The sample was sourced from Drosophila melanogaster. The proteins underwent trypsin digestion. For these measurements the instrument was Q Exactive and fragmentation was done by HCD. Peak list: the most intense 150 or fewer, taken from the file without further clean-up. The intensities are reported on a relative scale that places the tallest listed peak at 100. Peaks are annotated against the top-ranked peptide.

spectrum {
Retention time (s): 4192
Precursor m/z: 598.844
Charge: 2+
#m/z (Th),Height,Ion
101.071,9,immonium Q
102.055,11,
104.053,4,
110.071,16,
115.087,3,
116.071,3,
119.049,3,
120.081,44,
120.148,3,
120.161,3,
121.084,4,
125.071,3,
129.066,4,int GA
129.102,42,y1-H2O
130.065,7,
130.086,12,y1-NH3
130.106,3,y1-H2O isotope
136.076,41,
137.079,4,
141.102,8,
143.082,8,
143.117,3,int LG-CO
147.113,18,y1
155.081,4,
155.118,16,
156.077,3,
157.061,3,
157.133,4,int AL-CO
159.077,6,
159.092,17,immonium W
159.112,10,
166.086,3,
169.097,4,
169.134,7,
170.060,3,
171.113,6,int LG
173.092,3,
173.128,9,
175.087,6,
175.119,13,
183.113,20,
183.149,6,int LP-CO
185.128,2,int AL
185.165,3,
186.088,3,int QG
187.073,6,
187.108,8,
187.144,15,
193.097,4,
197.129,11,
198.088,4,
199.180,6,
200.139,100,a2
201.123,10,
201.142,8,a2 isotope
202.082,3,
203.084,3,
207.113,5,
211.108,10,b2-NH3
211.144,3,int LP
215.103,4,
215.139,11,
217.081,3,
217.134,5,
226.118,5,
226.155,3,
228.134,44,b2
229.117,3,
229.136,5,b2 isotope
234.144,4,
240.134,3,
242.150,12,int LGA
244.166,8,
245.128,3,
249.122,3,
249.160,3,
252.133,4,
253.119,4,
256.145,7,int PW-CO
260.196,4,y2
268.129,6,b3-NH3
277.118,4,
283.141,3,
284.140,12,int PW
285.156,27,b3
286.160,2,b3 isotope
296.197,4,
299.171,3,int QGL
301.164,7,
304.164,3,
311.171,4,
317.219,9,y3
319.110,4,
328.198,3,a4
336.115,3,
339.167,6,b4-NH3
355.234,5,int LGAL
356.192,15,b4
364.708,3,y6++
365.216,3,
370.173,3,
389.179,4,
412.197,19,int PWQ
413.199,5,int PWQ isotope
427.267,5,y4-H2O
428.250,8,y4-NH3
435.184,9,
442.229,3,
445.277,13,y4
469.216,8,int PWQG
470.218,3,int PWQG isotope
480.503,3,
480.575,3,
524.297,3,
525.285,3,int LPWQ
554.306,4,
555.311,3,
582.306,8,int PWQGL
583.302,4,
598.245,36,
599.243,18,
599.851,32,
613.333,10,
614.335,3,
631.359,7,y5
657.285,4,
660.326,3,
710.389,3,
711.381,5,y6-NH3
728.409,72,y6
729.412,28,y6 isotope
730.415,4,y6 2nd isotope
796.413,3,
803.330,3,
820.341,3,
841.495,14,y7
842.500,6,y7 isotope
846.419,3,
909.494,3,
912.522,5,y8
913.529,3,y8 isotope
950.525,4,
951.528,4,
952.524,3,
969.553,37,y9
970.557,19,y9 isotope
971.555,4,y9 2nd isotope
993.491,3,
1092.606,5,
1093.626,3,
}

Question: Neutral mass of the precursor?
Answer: Applying (m/z − 1.00728) × 2 yields 1195.673 Da.

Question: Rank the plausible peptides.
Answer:
1) NLGALPWQGLK 0.99

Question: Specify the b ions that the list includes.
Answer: b2, b3 and b4.

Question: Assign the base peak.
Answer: The ion a2 accounts for m/z 200.139: the first 2 residues (NL), charge 1+, minus CO.

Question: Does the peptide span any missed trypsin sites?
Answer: No site was missed.

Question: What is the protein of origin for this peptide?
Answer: Discs overgrown protein kinase (dco, O76324), residues 207 to 217.